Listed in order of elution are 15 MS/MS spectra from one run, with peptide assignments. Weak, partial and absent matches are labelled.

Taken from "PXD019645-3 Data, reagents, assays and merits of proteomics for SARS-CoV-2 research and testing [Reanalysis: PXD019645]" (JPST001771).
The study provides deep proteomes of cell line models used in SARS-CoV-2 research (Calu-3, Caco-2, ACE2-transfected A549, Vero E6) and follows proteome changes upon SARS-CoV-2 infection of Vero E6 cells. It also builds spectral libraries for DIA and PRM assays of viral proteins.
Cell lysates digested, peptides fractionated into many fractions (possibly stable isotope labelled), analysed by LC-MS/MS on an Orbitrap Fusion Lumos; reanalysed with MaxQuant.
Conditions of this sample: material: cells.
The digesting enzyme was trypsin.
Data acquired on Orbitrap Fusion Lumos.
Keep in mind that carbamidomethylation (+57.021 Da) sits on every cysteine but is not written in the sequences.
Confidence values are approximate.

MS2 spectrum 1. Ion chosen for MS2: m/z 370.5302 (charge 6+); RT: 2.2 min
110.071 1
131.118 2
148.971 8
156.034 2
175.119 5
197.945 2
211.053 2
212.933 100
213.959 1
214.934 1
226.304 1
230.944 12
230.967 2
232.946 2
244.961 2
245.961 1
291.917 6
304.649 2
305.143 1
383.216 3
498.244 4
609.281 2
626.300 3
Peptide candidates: none found

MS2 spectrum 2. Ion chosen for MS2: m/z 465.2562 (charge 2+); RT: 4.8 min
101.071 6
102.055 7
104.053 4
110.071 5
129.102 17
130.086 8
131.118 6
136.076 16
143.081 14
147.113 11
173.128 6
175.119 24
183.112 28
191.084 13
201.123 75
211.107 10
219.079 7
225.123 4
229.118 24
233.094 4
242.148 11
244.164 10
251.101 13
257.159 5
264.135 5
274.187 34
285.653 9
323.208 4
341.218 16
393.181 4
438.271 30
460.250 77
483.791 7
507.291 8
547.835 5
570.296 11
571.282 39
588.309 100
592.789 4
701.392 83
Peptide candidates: {"EVIQGEVR": "85%"}
Elemental formula: C39H68N12O14
Peak labels:
mz,ion
175.119,y1
274.187,y2
460.250,y4
588.309,y5
701.392,y6
229.118,b2
257.159,y2-NH3
570.296,y5-H2O
571.282,y5-NH3
285.653,y5-H2O++
211.107,b2-H2O
102.055,a1
201.123,a2
242.148,int(IQ)
341.218,int(VIQ)
101.071,imm. Q

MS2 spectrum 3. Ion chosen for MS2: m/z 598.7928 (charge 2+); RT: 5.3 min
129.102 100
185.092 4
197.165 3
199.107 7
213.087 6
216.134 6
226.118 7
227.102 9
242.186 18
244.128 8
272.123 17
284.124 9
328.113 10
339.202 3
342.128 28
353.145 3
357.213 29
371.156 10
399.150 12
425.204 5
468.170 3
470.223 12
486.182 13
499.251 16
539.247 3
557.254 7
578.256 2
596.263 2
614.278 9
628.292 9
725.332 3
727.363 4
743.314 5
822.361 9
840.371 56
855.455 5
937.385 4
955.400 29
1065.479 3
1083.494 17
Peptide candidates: {"EDPLGEAQPQI": "40%"}
Peak labels:
mz,ion
357.213,y3
855.455,y8
342.128,b3
840.371,b8
1065.479,b10
339.202,y3-H2O
822.361,b8-H2O

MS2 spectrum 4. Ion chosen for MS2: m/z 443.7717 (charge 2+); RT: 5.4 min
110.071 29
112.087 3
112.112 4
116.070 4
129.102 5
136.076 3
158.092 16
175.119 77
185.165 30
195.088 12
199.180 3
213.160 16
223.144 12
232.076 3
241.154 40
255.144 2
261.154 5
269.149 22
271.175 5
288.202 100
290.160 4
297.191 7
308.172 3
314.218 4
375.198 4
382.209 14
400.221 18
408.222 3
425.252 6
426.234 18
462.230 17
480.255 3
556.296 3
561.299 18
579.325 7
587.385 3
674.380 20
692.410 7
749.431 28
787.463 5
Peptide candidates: {"VLIVSNNK": "95%"}
Elemental formula: C39H71N11O12
Peak labels:
mz,ion
261.154,y2
375.198,y3
462.230,y4
561.299,y5
674.380,y6
787.463,y7
213.160,b2
129.102,y1-H2O
185.165,a2

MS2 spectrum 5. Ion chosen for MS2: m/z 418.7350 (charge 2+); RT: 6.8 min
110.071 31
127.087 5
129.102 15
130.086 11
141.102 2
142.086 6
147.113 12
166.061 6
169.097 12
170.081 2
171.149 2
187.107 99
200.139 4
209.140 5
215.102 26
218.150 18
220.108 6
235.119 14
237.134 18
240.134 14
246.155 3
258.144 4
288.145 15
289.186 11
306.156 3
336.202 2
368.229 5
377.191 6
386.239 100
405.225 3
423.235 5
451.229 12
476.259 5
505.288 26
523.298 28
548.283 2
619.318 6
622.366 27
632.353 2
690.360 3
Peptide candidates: none found

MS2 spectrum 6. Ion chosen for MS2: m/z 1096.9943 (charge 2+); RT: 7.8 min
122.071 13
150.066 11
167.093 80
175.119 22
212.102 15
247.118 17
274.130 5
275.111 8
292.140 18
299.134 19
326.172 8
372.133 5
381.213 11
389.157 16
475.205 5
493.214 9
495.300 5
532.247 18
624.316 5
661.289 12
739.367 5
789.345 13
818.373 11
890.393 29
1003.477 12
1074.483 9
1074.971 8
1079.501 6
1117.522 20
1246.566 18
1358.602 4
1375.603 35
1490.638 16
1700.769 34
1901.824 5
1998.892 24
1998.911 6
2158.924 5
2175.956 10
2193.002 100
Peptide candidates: no peptide assigned

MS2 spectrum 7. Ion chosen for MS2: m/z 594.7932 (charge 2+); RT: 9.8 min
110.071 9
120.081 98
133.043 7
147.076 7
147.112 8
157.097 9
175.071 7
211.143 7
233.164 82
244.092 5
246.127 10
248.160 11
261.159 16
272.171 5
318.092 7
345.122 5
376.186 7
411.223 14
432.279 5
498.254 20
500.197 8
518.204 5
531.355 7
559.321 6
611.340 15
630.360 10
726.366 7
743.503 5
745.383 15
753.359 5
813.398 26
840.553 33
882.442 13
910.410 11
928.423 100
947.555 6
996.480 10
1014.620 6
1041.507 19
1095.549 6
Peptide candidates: none found

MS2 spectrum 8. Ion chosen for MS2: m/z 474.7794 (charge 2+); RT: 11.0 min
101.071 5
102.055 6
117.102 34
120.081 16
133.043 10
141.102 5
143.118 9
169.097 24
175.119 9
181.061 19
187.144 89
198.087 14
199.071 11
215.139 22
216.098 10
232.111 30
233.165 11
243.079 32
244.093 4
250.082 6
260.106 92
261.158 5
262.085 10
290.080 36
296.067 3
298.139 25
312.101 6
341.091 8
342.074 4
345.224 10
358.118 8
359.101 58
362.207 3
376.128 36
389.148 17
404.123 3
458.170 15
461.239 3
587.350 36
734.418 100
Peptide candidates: {"TLFLEAVR": "35%"}
Peak labels:
mz,ion
175.119,y1
345.224,y3
587.350,y5
734.418,y6
215.139,b2
362.207,b3
187.144,a2
461.239,int(FLEA)
102.055,imm. E
120.081,imm. F

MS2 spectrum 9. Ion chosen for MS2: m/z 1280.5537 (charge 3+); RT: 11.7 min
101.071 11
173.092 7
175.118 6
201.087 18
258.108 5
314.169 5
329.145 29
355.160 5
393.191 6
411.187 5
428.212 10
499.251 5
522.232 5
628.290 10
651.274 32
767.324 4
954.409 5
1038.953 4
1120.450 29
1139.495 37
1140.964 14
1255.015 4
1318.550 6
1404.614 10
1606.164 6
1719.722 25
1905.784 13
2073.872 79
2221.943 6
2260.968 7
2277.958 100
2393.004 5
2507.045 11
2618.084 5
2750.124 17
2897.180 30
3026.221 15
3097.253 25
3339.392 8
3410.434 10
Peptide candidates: no peptide assigned

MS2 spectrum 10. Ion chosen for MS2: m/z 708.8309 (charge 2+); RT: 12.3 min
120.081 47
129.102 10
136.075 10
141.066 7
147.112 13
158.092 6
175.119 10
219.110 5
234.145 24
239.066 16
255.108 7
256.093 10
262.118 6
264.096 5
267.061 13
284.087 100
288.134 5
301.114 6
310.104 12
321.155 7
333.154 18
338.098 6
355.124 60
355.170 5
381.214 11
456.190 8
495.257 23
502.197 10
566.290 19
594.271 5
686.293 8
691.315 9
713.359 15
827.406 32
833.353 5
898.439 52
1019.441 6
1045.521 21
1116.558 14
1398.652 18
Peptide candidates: unassigned

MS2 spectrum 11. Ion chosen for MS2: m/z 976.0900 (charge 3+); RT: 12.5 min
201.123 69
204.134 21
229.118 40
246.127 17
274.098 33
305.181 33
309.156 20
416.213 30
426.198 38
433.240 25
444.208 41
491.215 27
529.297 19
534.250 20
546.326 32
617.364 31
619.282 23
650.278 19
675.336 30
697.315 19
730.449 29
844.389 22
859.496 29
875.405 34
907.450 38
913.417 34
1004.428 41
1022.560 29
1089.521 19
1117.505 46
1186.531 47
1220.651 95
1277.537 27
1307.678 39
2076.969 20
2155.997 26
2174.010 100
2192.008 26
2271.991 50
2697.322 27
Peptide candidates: unknown

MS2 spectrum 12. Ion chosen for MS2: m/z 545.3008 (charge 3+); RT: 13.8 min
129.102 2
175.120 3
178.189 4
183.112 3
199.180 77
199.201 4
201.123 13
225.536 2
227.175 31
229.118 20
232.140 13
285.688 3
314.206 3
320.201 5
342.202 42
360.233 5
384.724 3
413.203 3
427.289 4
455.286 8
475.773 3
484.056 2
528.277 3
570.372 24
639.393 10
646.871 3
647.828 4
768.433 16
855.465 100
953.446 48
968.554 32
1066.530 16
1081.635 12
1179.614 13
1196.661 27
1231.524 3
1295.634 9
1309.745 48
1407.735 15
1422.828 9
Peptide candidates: no confident match

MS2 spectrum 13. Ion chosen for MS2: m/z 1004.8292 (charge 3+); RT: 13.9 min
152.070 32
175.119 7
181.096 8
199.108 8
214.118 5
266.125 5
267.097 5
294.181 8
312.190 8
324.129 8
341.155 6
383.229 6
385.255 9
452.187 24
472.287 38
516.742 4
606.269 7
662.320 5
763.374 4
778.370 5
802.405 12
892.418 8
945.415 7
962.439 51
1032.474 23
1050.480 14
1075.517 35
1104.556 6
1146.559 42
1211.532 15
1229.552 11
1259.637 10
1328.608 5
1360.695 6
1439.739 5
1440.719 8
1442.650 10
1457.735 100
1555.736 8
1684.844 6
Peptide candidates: unknown

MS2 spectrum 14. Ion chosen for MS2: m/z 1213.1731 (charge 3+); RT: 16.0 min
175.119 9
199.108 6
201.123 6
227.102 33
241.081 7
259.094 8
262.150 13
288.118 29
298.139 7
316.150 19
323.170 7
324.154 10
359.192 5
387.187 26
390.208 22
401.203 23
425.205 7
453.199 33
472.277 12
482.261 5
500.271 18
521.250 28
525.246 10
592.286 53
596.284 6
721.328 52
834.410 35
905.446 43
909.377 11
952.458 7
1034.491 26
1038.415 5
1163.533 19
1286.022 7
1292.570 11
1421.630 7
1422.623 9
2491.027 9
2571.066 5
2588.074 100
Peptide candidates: no peptide assigned

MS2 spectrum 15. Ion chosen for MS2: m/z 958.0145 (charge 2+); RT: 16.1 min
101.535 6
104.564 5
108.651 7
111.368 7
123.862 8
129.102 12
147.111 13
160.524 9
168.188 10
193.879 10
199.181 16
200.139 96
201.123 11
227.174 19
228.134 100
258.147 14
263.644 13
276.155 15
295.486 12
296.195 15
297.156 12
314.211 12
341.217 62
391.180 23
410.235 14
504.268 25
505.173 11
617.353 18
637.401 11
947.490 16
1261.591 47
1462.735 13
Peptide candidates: unidentified